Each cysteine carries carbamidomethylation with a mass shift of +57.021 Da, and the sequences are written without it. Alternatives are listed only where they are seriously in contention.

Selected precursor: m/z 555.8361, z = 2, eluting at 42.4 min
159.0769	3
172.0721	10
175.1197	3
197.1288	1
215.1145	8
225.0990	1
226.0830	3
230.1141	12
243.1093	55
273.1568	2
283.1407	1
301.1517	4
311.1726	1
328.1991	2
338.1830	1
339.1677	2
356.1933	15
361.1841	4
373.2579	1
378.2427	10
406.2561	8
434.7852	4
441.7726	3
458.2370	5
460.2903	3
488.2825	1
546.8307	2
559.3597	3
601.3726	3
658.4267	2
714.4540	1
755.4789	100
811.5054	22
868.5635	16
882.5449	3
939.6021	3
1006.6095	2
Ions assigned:
y(1) 175.1197
y(3) 373.2579
y(4) 460.2903
y(5) 559.3597
y(6) 658.4267
y(7) 755.4789
y(7)^2 378.2427
y(8) 868.5635
y(8)^2 434.7852
y(9) 939.6021
b(2) 172.0721
b(3) 243.1093
b(4) 356.1933
b(3)-H2O 225.0990
b(3)-NH3 226.0830
b(4)-H2O 338.1830
b(4)-NH3 339.1677
a(3) 215.1145
a(4) 328.1991
prec-H2O^2 546.8307
int(PV) 197.1288
Matches:
- NGALPVVSVVR (prob. 99%)
Modified residues: none; Elemental formula: C49H87N15O14; Theoretical neutral mass: 1109.6557 Da; Protein's organism: Homo sapiens; Order not shown by the fragments: N1-G2

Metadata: The sample material stems from Homo sapiens. How were the ions fragmented? By HCD.